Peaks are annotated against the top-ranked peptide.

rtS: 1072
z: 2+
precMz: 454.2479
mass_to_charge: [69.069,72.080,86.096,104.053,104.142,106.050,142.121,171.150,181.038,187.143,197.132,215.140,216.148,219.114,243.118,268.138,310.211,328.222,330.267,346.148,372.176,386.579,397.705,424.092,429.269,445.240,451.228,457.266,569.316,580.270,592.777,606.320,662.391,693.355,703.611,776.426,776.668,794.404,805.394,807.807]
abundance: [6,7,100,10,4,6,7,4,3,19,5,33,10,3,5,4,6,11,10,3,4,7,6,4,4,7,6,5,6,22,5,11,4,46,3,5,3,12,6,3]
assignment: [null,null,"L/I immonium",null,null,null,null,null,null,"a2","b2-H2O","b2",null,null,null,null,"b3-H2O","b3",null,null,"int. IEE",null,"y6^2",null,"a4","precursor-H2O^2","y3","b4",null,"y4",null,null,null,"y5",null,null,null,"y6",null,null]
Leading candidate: ITIEEFR
Reliability: strong, 90%
Formula: C41H66N10O13; Calculated monoisotopic mass: 906.4811 Da; Precursor mass error: +0.2 ppm; Explained intensity: 67%; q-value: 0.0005; Precursor neutral mass: 906.481 Da; Order taken from the database: E5-R7

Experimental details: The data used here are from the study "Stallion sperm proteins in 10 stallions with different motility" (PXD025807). Biological source: Equus caballus. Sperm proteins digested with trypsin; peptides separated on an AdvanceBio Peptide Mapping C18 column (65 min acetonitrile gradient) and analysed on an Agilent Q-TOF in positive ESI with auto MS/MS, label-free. The sample: material: spermatozoa; method: reversed-phase UHPLC, positive ESI, Q-TOF, auto MS/MS, label-free. The digesting enzyme was trypsin. Dissociation method: CID.